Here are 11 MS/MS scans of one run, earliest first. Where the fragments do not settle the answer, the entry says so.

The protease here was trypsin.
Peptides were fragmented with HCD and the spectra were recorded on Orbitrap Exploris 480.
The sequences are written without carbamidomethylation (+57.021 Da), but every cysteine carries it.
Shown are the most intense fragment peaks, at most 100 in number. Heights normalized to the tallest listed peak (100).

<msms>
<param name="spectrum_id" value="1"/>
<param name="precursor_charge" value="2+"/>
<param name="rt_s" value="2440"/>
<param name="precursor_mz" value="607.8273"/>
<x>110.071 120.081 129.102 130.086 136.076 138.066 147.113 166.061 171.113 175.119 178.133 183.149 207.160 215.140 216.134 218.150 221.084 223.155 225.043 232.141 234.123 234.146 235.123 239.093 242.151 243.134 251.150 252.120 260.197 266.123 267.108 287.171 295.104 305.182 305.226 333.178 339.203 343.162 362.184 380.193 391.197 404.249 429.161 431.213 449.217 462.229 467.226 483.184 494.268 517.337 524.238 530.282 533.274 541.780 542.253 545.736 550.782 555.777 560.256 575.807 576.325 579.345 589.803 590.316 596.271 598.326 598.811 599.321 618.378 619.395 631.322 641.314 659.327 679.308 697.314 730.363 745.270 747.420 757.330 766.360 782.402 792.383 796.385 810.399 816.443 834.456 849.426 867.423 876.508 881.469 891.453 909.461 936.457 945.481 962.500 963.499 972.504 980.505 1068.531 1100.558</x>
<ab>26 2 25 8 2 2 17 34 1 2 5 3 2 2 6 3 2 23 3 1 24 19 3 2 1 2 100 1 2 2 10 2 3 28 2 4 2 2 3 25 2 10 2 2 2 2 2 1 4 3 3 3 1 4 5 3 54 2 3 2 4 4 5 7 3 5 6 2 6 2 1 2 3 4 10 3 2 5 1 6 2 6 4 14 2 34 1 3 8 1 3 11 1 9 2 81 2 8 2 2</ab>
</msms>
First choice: LHESETLVASK via the M+1 peak
Reliability: high, 99%
Molecular formula: C52H88N14O19
Monoisotopic mass: 1212.6350 Da
Share of listed intensity explained: 73%
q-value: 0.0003
What each peak is:
mz,ion
110.07,immonium H
129.10,y1-H2O
130.09,y1-NH3
147.11,y1
171.11,internal VA
215.14,internal TL
216.13,y2-H2O
223.16,a2
234.15,y2
251.15,b2
267.11,internal HE
287.17,y3-H2O
305.18,y3
362.18,b3-H2O
380.19,b3
404.25,y4
431.21,internal SETL
449.22,b4-H2O
467.23,b4
483.18,internal HESE
517.34,y5
541.78,y10-H2O++
550.78,y10++
596.27,b5
598.81,p-NH3++
618.38,y6
679.31,b6-H2O
697.31,b6
747.42,y7
782.40,a7
792.38,b7-H2O
810.40,b7
816.44,y8-H2O
834.46,y8
881.47,a8
891.45,b8-H2O
909.46,b8
945.48,y9-H2O
962.50,b9-H2O
963.50,y9
980.51,b9
1100.56,y10

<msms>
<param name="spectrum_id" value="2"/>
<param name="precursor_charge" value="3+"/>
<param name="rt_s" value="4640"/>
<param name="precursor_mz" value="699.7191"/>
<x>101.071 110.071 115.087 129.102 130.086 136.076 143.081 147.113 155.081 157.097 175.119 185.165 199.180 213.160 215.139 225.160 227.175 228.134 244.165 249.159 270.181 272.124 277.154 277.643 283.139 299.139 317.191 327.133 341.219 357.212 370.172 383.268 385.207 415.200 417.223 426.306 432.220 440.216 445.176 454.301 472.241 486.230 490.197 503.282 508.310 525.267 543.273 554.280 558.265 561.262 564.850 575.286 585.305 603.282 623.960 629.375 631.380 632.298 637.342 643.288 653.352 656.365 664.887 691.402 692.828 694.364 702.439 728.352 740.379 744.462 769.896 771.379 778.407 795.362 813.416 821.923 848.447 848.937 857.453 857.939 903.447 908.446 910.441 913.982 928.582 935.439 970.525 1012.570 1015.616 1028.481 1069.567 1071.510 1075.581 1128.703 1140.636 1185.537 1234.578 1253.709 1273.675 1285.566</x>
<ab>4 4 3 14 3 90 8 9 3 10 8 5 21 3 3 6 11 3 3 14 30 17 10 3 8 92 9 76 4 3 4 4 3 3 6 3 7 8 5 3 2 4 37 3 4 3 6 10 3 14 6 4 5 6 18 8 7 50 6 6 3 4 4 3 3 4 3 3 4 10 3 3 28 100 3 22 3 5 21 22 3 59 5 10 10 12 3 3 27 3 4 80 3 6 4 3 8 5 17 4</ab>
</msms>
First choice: GVLLASPANPTGTVTDREGLK via the M+1 peak
Reliability: fairly high, 90%
Molecular formula: C90H154N26O31
Monoisotopic mass: 2095.1273 Da
Share of listed intensity explained: 16%
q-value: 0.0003
What each peak is:
mz,ion
129.10,a2
130.09,y1-NH3
147.11,y1
157.10,b2
270.18,b3
383.27,b4
426.31,a5
454.30,b5
637.34,y12++
694.36,y13++
769.90,y15-NH3++
778.41,y15++
813.42,y16-NH3++
821.92,y16++
848.45,y17-H2O++
848.94,y17-NH3++
857.45,y17++
913.98,y18++
970.53,y19++
1075.58,y10
1273.68,y12

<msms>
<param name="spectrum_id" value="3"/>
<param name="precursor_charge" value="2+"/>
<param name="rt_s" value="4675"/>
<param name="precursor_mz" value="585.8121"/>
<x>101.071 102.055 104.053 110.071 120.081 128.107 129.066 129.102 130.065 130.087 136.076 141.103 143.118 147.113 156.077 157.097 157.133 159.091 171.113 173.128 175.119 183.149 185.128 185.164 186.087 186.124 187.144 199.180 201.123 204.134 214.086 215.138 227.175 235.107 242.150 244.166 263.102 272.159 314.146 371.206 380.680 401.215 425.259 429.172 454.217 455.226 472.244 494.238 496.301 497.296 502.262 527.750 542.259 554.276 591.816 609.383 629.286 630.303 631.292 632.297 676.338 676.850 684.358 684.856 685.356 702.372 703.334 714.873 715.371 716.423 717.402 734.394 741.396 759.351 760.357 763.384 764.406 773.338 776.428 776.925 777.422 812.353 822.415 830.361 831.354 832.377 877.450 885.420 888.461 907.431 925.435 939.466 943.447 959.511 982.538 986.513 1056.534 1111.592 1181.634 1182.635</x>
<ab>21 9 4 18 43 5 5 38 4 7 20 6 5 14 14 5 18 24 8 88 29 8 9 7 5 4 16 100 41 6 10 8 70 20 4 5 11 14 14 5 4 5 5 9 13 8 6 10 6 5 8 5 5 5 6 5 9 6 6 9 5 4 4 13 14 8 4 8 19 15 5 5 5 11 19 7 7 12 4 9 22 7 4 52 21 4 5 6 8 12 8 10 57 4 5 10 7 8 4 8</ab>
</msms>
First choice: ILLGGSSLDGTH via the M+1 peak
Reliability: high, 99%
Molecular formula: C50H84N14O18
Monoisotopic mass: 1168.6088 Da
Share of listed intensity explained: 29%
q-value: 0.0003
What each peak is:
mz,ion
110.07,immonium H
156.08,y1
199.18,a2
227.18,b2
314.15,y3
429.17,y4
542.26,y5
629.29,y6
773.34,y8
812.35,y9-H2O
830.36,y9
925.44,y10-H2O
943.45,y10
1056.53,y11

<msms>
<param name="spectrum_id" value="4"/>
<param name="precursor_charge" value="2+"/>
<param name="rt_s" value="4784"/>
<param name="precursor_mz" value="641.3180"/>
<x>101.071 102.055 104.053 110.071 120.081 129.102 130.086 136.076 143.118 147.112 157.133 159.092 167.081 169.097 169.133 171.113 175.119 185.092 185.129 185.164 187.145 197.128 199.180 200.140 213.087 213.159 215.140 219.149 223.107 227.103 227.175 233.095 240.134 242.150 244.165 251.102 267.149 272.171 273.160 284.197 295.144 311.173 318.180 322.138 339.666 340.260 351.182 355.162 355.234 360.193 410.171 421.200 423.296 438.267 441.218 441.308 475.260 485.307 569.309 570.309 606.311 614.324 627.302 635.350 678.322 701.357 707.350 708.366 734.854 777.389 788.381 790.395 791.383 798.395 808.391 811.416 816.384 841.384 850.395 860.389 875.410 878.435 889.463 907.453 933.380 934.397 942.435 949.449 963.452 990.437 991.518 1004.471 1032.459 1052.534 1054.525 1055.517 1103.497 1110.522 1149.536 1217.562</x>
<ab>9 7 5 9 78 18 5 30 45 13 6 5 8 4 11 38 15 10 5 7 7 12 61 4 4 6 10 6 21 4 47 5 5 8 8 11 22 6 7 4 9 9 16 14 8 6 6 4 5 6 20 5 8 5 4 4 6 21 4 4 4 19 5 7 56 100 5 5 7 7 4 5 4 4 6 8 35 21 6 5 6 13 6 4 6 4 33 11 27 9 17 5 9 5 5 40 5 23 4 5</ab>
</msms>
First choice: AVFFDPETQAR via the M+1 peak
Reliability: high, 99%
Molecular formula: C58H85N15O18
Monoisotopic mass: 1279.6197 Da
Share of listed intensity explained: 33%
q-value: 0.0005
What each peak is:
mz,ion
101.07,immonium Q
102.06,immonium E
120.08,immonium F
143.12,a2
171.11,b2
175.12,y1
318.18,b3
351.18,y6++
410.17,internal FFD
475.26,y4
701.36,y6
816.38,y7
963.45,y8
1110.52,y9

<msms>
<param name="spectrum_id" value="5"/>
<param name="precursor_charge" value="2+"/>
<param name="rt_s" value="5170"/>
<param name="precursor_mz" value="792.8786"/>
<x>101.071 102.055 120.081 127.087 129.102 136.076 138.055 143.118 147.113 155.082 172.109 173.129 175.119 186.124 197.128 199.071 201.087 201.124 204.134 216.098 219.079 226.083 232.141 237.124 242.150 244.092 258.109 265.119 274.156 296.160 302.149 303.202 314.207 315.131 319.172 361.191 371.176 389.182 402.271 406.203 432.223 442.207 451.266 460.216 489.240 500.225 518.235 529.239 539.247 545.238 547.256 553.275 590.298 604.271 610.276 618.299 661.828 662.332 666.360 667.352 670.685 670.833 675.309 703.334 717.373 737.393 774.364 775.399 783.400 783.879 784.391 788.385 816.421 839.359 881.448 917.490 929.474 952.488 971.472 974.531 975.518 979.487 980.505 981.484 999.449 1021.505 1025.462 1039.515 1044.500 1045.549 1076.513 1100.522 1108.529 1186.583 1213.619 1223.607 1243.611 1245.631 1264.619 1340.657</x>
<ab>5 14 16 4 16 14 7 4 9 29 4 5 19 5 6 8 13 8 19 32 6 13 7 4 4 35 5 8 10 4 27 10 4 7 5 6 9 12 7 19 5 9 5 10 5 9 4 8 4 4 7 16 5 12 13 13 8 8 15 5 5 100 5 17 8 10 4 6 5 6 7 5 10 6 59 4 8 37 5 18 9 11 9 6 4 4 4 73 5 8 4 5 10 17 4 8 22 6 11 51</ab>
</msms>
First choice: NEPGFSASGALFSSGR via the M+1 peak
Reliability: high, 99%
Molecular formula: C68H102N20O24
Monoisotopic mass: 1582.7376 Da
Share of listed intensity explained: 56%
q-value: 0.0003
What each peak is:
mz,ion
102.06,immonium E
120.08,immonium F
127.09,internal PG-CO
155.08,internal PG
175.12,y1
216.10,a2
226.08,b2-H2O
232.14,y2
242.15,internal GAL
244.09,b2
302.15,y3-NH3
319.17,y3
389.18,y4-NH3
406.20,y4
432.22,y9-H2O++
460.22,internal PGFSA
545.24,b5
553.28,y5
661.83,y14-H2O++
662.33,y14-H2O++ isotope
666.36,y6
670.83,y14++
737.39,y7
881.45,y9
952.49,y10
1021.51,y11-H2O
1039.52,y11
1186.58,y12
1243.61,y13
1340.66,y14

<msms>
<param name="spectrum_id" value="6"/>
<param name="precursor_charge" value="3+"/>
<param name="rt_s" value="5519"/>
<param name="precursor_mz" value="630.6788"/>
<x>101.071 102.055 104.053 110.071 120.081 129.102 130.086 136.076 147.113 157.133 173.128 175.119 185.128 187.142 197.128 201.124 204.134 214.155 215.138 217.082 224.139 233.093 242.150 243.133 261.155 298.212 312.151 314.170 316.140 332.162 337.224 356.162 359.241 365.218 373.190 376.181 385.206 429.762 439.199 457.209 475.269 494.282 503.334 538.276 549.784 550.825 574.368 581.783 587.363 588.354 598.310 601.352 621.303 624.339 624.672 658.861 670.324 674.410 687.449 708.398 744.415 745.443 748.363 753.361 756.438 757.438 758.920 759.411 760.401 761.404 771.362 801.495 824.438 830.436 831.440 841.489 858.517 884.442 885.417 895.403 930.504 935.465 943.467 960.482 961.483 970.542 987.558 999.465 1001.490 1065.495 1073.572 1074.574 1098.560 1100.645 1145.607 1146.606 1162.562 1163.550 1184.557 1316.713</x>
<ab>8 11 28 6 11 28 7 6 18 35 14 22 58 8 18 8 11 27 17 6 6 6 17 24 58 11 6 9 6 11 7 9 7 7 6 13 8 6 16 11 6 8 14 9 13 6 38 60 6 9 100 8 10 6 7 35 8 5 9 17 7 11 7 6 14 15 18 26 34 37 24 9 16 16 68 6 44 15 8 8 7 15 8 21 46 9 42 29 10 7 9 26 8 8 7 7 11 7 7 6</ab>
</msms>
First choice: QLMTVDTIEGNIASIKR via the M+1 peak
Reliability: high, 99%
Molecular formula: C80H141N23O27S
Monoisotopic mass: 1888.0088 Da
Share of listed intensity explained: 31%
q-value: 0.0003
What each peak is:
mz,ion
101.07,a1
102.06,immonium E
104.05,immonium M
175.12,y1
214.16,a2
224.14,b2-H2O
242.15,b2
332.16,internal MTV
356.16,b3-NH3
373.19,b3
429.76,y8++
457.21,b4-NH3
494.28,y9++
503.33,y4
550.83,y10++
574.37,y5
601.35,y11++
624.34,p-H2O+++
624.67,p-NH3+++
658.86,y12++
670.32,b6-H2O
687.45,y6
708.40,y13++
758.92,y14++
771.36,b7-H2O
801.50,y7
824.44,y15++
841.49,y8-NH3
858.52,y8
970.54,y9-NH3
987.56,y9
1100.65,y10
1184.56,b11-H2O
1316.71,y12

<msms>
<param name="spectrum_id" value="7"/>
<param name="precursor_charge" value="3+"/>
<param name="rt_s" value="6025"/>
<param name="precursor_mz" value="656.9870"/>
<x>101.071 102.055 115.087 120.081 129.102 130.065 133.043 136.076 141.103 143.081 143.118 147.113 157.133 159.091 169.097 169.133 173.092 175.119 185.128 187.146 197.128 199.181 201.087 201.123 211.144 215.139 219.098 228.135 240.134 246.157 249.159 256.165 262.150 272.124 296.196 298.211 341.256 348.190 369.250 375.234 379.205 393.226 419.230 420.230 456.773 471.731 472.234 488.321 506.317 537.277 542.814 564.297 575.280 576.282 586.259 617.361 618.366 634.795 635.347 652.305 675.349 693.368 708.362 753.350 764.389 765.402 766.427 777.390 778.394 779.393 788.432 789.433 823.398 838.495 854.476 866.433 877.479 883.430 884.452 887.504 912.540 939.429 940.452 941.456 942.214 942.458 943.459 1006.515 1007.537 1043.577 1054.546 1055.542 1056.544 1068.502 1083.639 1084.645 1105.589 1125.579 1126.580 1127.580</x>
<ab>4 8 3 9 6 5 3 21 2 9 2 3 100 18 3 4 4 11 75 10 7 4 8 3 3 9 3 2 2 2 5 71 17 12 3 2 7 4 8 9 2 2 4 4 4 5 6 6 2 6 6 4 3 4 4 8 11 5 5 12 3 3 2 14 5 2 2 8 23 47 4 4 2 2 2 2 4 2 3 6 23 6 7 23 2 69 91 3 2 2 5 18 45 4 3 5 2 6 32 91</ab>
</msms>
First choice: TLTLQANSAEWTDGTFGR via the M+1 peak
Reliability: low, 60%
What each peak is:
mz,ion
101.07,immonium Q
102.06,immonium E
120.08,immonium F
159.09,immonium W
175.12,y1
187.15,a2
197.13,b2-H2O
215.14,b2
379.21,y3
537.28,y5
652.31,y6
753.35,y7
939.43,y8

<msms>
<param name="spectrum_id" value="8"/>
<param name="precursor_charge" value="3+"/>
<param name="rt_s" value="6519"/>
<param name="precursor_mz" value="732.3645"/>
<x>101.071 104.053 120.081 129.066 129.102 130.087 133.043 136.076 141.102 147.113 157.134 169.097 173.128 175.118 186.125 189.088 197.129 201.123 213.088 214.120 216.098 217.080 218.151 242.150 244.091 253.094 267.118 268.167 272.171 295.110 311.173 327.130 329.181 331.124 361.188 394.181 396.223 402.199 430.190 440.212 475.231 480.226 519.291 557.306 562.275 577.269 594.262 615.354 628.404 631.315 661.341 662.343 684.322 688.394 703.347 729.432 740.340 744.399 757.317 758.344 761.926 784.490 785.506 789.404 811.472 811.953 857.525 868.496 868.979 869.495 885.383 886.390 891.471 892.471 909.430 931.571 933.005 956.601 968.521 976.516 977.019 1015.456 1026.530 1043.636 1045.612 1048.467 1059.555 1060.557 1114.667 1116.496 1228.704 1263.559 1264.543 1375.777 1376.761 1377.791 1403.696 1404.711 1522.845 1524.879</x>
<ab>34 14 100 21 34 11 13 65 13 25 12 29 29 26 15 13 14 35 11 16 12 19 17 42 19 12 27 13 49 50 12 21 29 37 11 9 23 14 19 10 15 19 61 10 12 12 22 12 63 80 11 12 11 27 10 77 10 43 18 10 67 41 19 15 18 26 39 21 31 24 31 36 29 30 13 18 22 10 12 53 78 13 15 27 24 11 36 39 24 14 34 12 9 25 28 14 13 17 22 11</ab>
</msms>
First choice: YMVPAVQPSCPAFIGVNADR via the M+3 peak
Reliability: high, 99%
Molecular formula: C97H150N26O28S2
Monoisotopic mass: 2191.0554 Da
Share of listed intensity explained: 29%
What each peak is:
mz,ion
101.07,immonium Q
104.05,immonium M
120.08,immonium F
133.04,immonium C(cam)
136.08,immonium Y
175.12,y1
267.12,a2
268.17,internal VPA
295.11,b2
361.19,y3
394.18,b3
396.22,internal PAVQ
475.23,y4
562.28,b5
631.32,y6
661.34,b6
662.34,b6 isotope
744.40,y7
789.40,b7
891.47,y8
892.47,y8 isotope
1059.56,y10
1060.56,y10 isotope
1116.50,b10-NH3
1403.70,y13

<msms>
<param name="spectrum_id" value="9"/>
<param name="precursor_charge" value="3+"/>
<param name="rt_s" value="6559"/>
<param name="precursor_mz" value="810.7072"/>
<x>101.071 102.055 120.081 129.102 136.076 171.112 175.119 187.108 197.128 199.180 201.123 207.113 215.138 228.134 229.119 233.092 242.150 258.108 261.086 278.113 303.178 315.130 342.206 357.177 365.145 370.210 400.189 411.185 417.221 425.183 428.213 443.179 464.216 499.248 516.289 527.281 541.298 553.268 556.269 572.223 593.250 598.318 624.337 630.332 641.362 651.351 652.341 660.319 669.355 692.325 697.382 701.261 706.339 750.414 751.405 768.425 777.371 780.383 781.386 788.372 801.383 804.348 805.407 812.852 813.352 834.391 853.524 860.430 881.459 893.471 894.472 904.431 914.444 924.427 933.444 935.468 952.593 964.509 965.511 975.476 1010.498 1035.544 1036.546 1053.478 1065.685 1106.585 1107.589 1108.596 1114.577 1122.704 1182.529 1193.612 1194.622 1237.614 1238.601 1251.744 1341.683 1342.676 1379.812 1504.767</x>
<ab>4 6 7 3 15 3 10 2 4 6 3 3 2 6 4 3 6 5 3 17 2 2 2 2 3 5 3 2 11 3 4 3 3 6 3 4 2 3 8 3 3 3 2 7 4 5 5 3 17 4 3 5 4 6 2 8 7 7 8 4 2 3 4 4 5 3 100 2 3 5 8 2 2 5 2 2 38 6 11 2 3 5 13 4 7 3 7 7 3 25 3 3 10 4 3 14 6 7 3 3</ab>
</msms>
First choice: IDLSNYVPSEEEEFM(ox)NVNQR via the M+1 peak
Reliability: high, 99%
Molecular formula: C103H157N27O39S
Monoisotopic mass: 2428.0853 Da
Share of listed intensity explained: 19%
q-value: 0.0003
What each peak is:
mz,ion
101.07,immonium Q
102.06,immonium E
120.08,immonium F
136.08,immonium Y
175.12,y1
201.12,a2
229.12,b2
303.18,y2
342.21,b3
400.19,y3-NH3
417.22,y3
516.29,y4
630.33,y5
706.34,b6
777.37,y6
788.37,b7-NH3
804.35,y13-NH3++
805.41,b7
812.85,y13++
813.35,y13++ isotope
924.43,y7
1053.48,y8
1182.53,y9

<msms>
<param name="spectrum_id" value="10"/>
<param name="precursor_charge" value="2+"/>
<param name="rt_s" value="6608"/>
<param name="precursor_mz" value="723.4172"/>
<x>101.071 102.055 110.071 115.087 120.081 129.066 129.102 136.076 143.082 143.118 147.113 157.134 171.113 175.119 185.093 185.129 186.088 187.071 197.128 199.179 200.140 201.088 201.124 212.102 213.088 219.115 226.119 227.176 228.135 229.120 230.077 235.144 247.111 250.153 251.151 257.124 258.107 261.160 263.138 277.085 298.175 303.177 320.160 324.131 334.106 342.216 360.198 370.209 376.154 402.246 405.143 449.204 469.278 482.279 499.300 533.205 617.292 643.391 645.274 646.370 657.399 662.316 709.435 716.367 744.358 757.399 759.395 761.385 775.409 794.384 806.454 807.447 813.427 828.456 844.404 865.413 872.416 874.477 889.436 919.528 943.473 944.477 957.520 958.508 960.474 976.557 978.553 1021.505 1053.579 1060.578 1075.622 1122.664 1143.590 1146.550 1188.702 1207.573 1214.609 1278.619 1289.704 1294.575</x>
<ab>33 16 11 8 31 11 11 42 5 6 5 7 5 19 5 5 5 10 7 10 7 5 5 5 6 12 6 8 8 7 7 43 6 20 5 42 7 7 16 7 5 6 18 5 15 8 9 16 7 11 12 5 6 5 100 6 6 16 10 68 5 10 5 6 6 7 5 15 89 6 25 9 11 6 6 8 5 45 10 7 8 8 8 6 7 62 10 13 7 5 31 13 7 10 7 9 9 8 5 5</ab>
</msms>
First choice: AGQIVGLYGLIGAGR via the M+1 peak
Reliability: high, 99%
Molecular formula: C65H109N19O18
Monoisotopic mass: 1443.8198 Da
Share of listed intensity explained: 26%
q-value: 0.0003
What each peak is:
mz,ion
101.07,a2
129.07,b2
136.08,immonium Y
175.12,y1
186.09,internal GAG
257.12,b3
303.18,y3
342.22,a4
360.20,y4
370.21,b4
469.28,b5
643.39,y7
806.45,y8
919.53,y9
976.56,y10
1075.62,y11
1188.70,y12

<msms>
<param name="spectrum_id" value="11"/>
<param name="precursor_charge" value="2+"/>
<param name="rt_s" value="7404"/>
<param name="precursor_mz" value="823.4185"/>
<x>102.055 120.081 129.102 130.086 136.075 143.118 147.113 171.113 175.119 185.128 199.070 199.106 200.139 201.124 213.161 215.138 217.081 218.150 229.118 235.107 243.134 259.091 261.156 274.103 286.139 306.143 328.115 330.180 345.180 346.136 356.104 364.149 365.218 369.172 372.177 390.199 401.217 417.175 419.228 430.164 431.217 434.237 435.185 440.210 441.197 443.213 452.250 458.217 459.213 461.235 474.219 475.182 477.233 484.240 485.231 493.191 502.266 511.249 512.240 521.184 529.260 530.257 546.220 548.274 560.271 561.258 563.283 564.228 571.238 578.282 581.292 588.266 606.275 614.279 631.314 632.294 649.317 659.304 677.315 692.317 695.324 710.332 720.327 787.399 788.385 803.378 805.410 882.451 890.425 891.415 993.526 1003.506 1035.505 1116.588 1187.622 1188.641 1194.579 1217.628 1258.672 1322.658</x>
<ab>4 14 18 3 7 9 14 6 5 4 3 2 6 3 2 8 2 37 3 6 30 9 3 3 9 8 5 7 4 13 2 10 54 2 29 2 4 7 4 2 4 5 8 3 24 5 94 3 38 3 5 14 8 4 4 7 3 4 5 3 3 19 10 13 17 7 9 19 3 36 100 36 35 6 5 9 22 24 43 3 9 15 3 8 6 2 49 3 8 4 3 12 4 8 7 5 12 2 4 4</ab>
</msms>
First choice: DGTLAAILSDDVLADR via the M+1 peak
Reliability: very low, 35%
What each peak is:
mz,ion
175.12,y1
274.10,b3
369.17,b4-H2O
440.21,b5-H2O
458.22,b5
511.25,b6-H2O
529.26,b6
803.38,y7
890.43,y8
1003.51,y9
1116.59,y10
1187.62,y11
1258.67,y12